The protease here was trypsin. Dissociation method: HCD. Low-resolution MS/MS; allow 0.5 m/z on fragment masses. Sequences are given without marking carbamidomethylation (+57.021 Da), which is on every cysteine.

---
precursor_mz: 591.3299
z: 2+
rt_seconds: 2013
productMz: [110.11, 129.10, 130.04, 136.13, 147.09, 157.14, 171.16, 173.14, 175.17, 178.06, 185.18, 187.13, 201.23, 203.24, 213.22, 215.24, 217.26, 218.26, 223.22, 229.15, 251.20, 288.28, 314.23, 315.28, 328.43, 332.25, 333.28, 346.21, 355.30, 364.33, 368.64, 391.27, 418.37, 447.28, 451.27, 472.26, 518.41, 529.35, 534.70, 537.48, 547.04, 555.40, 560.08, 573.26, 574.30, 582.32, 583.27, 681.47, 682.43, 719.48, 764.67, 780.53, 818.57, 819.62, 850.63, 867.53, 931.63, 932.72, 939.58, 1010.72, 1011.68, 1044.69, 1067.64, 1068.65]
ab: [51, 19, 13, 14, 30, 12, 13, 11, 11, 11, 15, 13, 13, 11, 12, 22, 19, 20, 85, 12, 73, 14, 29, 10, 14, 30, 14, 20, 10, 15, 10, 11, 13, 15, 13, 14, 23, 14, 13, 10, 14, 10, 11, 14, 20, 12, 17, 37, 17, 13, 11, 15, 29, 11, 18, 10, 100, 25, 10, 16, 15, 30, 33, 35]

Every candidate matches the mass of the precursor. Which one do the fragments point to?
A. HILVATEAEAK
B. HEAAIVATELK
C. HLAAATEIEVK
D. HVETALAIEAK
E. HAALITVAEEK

A: HILVATEAEAK.

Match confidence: 99%
Peak identities:
- y1, 147.09
- y2, 218.26
- y4, 418.37
- y7, 719.48
- y8, 818.57
- y9, 931.63
- y10, 1044.69
- b2, 251.20
- b3, 364.33
- y2-NH3, 201.23
- y5-H2O, 529.35
- b3-H2O, 346.21
- a2, 223.22
- precursor-H2O²⁺, 582.32
- y8+i, 819.62
- y9+i, 932.72